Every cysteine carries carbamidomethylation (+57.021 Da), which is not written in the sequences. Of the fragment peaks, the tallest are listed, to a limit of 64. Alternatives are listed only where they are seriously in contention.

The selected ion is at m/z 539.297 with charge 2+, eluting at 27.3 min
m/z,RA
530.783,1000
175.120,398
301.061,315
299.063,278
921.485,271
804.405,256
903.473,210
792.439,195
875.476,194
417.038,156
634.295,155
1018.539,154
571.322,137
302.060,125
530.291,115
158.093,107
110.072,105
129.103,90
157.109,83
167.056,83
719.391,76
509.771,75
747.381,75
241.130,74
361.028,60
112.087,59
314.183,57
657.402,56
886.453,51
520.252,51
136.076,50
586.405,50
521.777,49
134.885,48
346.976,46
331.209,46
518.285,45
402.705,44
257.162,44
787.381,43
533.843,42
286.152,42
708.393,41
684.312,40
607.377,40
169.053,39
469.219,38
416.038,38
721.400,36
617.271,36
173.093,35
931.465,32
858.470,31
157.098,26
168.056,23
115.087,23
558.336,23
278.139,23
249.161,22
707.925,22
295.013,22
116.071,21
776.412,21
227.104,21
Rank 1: REAYNLGVR - very strong
Formula: C46H76N16O14
Theoretical neutral mass: 1076.5727 Da
Bond coverage: 8 of 8
Order taken from the database: none
Identified fragments:
* 530.783 = parent-NH3++
* 175.120 = y1
* 921.485 = y8
* 804.405 = b7
* 903.473 = b8
* 792.439 = y7
* 875.476 = a8
* 634.295 = b5
* 530.291 = parent-H2O++
* 158.093 = y1-NH3
* 129.103 = int GV-CO
* 157.109 = y1-H2O
* 719.391 = a6
* 747.381 = b6
* 112.087 = imm. R-NH3
* 314.183 = y3-NH3
* 886.453 = b8-NH3
* 520.252 = b4
* 136.076 = imm. Y
* 331.209 = y3
* 402.705 = b7++
* 257.162 = y2-NH3
* 787.381 = b7-NH3
* 286.152 = b2
* 721.400 = y6
* 617.271 = b5-NH3
* 157.098 = int GV
* 558.336 = y5
* 776.412 = a7

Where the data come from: The biological source of the sample is Homo sapiens. MS/MS fragmentation: HCD.